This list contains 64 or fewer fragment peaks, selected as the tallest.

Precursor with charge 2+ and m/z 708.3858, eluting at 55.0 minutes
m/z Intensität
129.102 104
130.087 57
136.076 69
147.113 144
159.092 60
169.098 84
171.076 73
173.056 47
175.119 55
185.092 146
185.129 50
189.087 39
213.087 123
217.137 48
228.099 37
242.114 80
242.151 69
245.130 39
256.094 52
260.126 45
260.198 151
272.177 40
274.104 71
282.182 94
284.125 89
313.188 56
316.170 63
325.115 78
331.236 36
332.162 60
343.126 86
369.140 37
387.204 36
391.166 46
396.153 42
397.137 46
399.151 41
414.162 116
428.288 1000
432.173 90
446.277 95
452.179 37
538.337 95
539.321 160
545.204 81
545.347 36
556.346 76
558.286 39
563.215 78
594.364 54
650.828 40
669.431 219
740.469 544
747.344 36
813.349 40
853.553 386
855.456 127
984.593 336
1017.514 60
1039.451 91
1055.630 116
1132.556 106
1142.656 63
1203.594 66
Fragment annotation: [(147.113, "y1 +K"), (260.198, "y2 +L"), (331.236, "y3 +A"), (428.288, "y4 +P"), (556.346, "y5 +Q"), (669.431, "y6 +L"), (740.469, "y7 +A"), (853.553, "y8 +I"), (984.593, "y9 +M"), (1055.630, "y10 +A"), (1142.656, "y11 +S"), (173.056, "b2 +GD"), (274.104, "b3 +T"), (432.173, "b5 +SA"), (563.215, "b6 +M"), (129.102, "y1-H2O"), (130.087, "y1-NH3"), (539.321, "y5-NH3"), (256.094, "b3-H2O"), (343.126, "b4-H2O"), (414.162, "b5-H2O"), (545.204, "b6-H2O"), (169.098, "internal PA"), (171.076, "internal TS-H2O"), (185.129, "internal IA"), (189.087, "internal TS"), (217.137, "internal MI-CO"), (242.114, "internal TSA-H2O"), (242.151, "internal LQ"), (245.130, "internal MI"), (260.126, "internal TSA"), (282.182, "internal PAL"), (313.188, "internal ALQ"), (316.170, "internal AMI"), (387.204, "internal AMIA"), (391.166, "internal TSAM")]
Peptide call: GDTSAMIALQPALK, probability 0.99
Mods: none | Formula: C61H106N16O20S | Matched intensity: 72% | Backbone bonds with an ion: 12 of 13 | Neutral mass: 1414.757 Da

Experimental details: Enzymatic digestion was performed using trypsin. The instrument was Orbitrap Fusion Lumos.